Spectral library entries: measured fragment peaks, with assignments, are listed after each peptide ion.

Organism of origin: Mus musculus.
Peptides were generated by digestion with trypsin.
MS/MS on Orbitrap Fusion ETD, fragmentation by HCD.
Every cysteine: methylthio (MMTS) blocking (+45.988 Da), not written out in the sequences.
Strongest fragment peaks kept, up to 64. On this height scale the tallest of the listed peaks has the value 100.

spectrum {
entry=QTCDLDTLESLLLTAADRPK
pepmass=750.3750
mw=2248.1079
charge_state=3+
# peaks
(122.009,10)
(140.070,11)
(173.572,12)
(185.092,12)
(187.144,6) "internal-TL-CO"
(199.071,5) "internal-DT-H2O"
(201.123,6) "internal-SL"
(202.119,5) "a2"
(212.103,6) "b2-H2O"
(213.087,6) "b2-NH3"
(215.139,6) "internal-TL"
(217.082,5) "internal-DT"
(230.114,7) "b2"
(243.134,5) "internal-LE"
(244.166,7) "y2"
(265.031,8) "internal-CD"
(312.156,12) "internal-LDT-H2O"
(316.079,5)
(330.166,9) "internal-LDT"
(351.131,6)
(397.135,5)
(400.267,18) "y3"
(431.107,6)
(476.128,8) "b4-H2O"
(477.112,27) "b4-NH3"
(515.287,7)
(567.727,6)
(586.331,29) "y5"
(590.199,5) "b5-NH3"
(630.321,5)
(641.317,6)
(657.370,50) "y6"
(704.238,9) "b6-H2O"
(713.920,5) "y13++"
(714.411,6)
(741.406,7)
(743.406,6)
(744.706,5) "precursor-NH3+++"
(758.416,100) "y7"
(764.441,11) "y14++"
(787.277,6)
(788.266,5)
(805.287,16) "b7-H2O"
(806.280,8)
(821.956,18) "y15++"
(853.490,6) "y8-H2O"
(871.501,82) "y8"
(878.496,6) "y16++"
(918.372,8) "b8-H2O"
(919.364,6)
(936.009,5) "y17++"
(984.585,47) "y9"
(1010.510,5) "y18++"
(1011.009,8) "y18++ 13C"
(1047.412,7) "b9-H2O"
(1097.669,13) "y10"
(1116.437,17)
(1134.446,20) "b10-H2O"
(1184.701,28) "y11"
(1229.522,8)
(1247.530,11) "b11-H2O"
(1313.745,17) "y12"
(1360.614,7) "b12-H2O"
(1426.826,5) "y13"
}
ID confidence: firm

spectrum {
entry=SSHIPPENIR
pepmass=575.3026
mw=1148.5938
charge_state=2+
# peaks
(120.081,1)
(129.102,2)
(130.086,1)
(136.075,3)
(138.066,2)
(147.113,3)
(173.574,8)
(173.592,1)
(175.119,4) "y1"
(215.139,2)
(223.155,6) "internal-HI-CO"
(225.099,1) "internal-SH"
(243.134,4)
(246.182,3)
(249.160,2)
(251.151,3) "internal-HI"
(264.109,5)
(276.109,7)
(294.120,14) "b3-H2O"
(312.131,42) "b3"
(314.172,3)
(330.166,4)
(363.202,3) "y6++"
(397.221,4) "a4"
(400.230,1)
(401.238,2)
(402.247,3) "y3"
(412.256,2)
(425.216,8) "b4"
(429.238,1)
(438.201,1) "internal-PPEN"
(454.230,1) "internal-PENI"
(509.310,7)
(523.289,1)
(551.284,2) "internal-PPENI"
(557.327,5)
(569.300,1)
(610.356,2)
(617.319,1)
(628.344,5) "y5"
(665.363,3)
(707.388,2) "y6-H2O"
(708.373,7) "y6-NH3"
(723.441,2)
(725.397,100) "y6"
(744.403,2)
(838.481,10) "y7"
(873.447,2)
(907.566,1)
}
ID confidence: firm

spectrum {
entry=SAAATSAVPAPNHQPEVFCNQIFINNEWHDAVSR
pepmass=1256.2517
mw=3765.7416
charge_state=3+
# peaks
(139.609,17)
(139.622,14)
(139.732,8)
(159.076,10) "b2"
(173.576,44)
(175.117,11) "y1"
(230.113,23) "b3"
(262.150,10) "y2"
(301.150,14) "b4"
(370.173,11)
(384.187,19) "b5-H2O"
(402.197,17) "b5"
(432.256,38) "y4"
(441.207,12)
(453.210,12)
(471.221,18) "b6-H2O"
(477.220,8) "internal-PNHQ"
(489.245,9) "internal-FINN"
(517.248,11) "internal-PAPNH"
(524.244,31)
(542.255,50) "b7-H2O"
(547.281,21) "y5"
(556.191,8)
(560.267,23) "b7"
(570.289,9)
(613.213,22)
(628.284,9)
(641.324,25) "b8-H2O"
(645.307,32) "internal-PAPNHQ"
(659.334,15) "b8"
(684.337,24) "y6"
(744.358,9) "y12++"
(799.290,30)
(800.293,51)
(829.370,13)
(830.370,20)
(870.421,23) "y7"
(915.319,24)
(961.411,10)
(970.464,12)
(999.463,13) "y8"
(1030.350,13)
(1036.817,8)
(1037.139,14)
(1070.502,8)
(1084.481,9)
(1113.503,12) "y9"
(1114.524,10)
(1117.561,8)
(1227.547,48) "y10"
(1233.060,10)
(1238.515,21)
(1303.626,8) "b14"
(1340.624,31) "y11"
(1365.615,10)
(1470.671,20) "y24++"
(1487.697,43) "y12"
(1508.635,10)
(1546.193,20) "y26-NH3++"
(1554.705,45) "y26++"
(1555.207,100) "y26++ 13C"
(1600.771,9) "y13"
(1604.733,9)
(1640.217,9)
}
ID confidence: firm

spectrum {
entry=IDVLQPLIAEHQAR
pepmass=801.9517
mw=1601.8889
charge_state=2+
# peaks
(120.081,13)
(129.102,8)
(136.075,15)
(147.112,8)
(159.091,4)
(169.133,10)
(173.572,17)
(173.590,5)
(175.119,10) "y1"
(183.149,5) "internal-PL-CO"
(185.165,7) "internal-VL-CO"
(197.128,7)
(199.181,5)
(201.124,11) "a2"
(211.144,7) "internal-PL"
(213.160,6) "internal-VL"
(216.097,5)
(229.118,15) "b2"
(242.150,13) "internal-LQ"
(244.166,5)
(273.121,5)
(302.133,5)
(312.157,4)
(328.187,34) "b3"
(341.219,9) "internal-VLQ"
(357.177,5)
(413.275,4) "a4"
(423.259,6) "b4-H2O"
(441.271,10) "b4"
(456.247,5) "internal-DVLQ"
(511.275,8) "y4"
(517.792,7) "y9++"
(543.276,10)
(572.819,5) "y10-H2O++"
(573.314,11) "y10-NH3++"
(631.355,4)
(640.318,4) "y5"
(711.355,16) "y6"
(733.418,4)
(785.415,4)
(793.416,4)
(824.439,10) "y7"
(883.466,12)
(884.470,17)
(915.547,4)
(928.522,5)
(937.518,7) "y8"
(947.484,8)
(998.497,5)
(999.509,8)
(1034.575,100) "y9"
(1075.578,5)
(1112.585,6)
(1145.605,8) "y10-NH3"
(1162.624,19) "y10"
(1209.563,4)
(1275.718,7) "y11"
(1286.716,7)
(1287.724,8)
(1294.698,8)
(1327.645,5)
(1374.758,4)
(1375.719,6)
(1417.659,5)
}
ID confidence: firm

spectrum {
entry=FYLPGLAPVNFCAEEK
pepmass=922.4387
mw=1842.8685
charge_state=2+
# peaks
(120.080,20) "imm F"
(129.102,9) "y1-H2O"
(136.075,21) "imm Y"
(147.112,7) "y1"
(150.038,5)
(150.047,9)
(150.060,16)
(155.081,18) "internal-PG"
(158.092,3)
(171.113,5) "internal-GL"
(173.128,7)
(173.583,6)
(175.119,4)
(197.128,4) "internal-PV"
(201.122,8)
(211.143,4) "internal-LP"
(215.137,4)
(227.175,4)
(229.117,5)
(240.171,8)
(258.145,5) "y2-H2O"
(268.165,37) "internal-LPG"
(283.143,53) "a2"
(296.196,5)
(311.139,34) "b2"
(311.173,5) "internal-PVN"
(311.208,8)
(314.206,4)
(325.751,4)
(339.203,25) "internal-PGLA"
(470.753,4)
(476.238,4) "y4"
(577.250,4) "y10++"
(578.309,4) "b5"
(625.233,6) "y5"
(678.277,5) "internal-PVNFCA"
(710.835,10) "y13++"
(758.415,4)
(762.425,4) "b7"
(767.377,4) "y14++"
(772.302,12) "y6"
(779.386,5)
(779.952,5)
(807.314,7)
(878.428,5)
(886.345,14) "y7"
(901.564,4)
(904.454,5)
(932.494,5)
(936.354,6)
(962.521,4)
(1023.514,4)
(1064.456,5) "y9-H2O"
(1082.464,100) "y9"
(1144.681,4)
(1153.503,36) "y10"
(1258.726,5)
(1266.601,10) "y11"
(1323.600,13) "y12"
(1329.758,6)
(1344.647,4)
(1362.599,4)
(1416.798,11)
(1420.657,40) "y13"
}
ID confidence: firm